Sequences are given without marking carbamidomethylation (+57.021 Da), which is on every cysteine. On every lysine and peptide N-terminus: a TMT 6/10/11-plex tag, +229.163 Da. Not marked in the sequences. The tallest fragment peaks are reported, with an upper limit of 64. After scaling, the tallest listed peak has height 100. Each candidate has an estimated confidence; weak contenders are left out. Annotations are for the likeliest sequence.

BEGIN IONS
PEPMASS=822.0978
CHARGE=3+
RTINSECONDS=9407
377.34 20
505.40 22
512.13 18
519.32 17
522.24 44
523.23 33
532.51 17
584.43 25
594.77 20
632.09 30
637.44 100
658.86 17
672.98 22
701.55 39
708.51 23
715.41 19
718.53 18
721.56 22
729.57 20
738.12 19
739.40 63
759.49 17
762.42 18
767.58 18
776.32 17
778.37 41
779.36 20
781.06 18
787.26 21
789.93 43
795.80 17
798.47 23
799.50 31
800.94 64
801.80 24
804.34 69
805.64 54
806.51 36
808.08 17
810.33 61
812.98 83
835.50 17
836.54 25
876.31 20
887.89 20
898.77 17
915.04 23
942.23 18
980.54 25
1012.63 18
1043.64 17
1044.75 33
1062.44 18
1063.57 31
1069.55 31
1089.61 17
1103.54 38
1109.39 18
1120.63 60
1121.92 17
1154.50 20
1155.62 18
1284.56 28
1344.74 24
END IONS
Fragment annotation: y2 +EK = 505.40, y7 = 1063.57, y7(2+) = 532.51, y8 +G = 1120.63, y10(2+) +AA = 632.09, b8 = 1089.61, b10(2+) +LA = 637.44, b11 +A = 1344.74, b11(2+) = 672.98, b12(2+) +G = 701.55, b15(2+) +PFE = 887.89, b17(2+) +NA = 980.54
Putative peptide: NGESIMVELAAGPFENAEK, 90%
Modified residues: only the fixed ones
Calculated mass: 2463.2721 Da
Explained intensity: 22%
Bond coverage: 7 of 18
Protein's organism: Mus musculus
Stretches of unproven order: N1-E8, P13-E15, N16-A17, E18-K19

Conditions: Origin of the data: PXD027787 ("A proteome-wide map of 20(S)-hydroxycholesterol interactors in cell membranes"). The sample comes from Mus musculus. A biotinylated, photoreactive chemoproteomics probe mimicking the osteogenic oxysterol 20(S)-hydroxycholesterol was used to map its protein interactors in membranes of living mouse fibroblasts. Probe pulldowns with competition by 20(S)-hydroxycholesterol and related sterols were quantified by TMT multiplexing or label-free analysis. Biotinylated probe pulldowns from NIH3T3 cell lysates; on-bead reduction, alkylation and trypsin digestion; C18 stage-tip desalting; TMT6/TMT10 labelling or label-free; Orbitrap Eclipse with real-time search and Q Exactive HF. Experimental condition: strain: NIH3T3; material: cell lysate; extract: biotinylated 20(S)-hydroxycholesterol probe pulldown; method: TMT6plex labelling, real-time search. Proteolytic enzyme: trypsin. The technique used to fragment the peptides was CID. The fragment scans are low resolution (about ±0.5 m/z).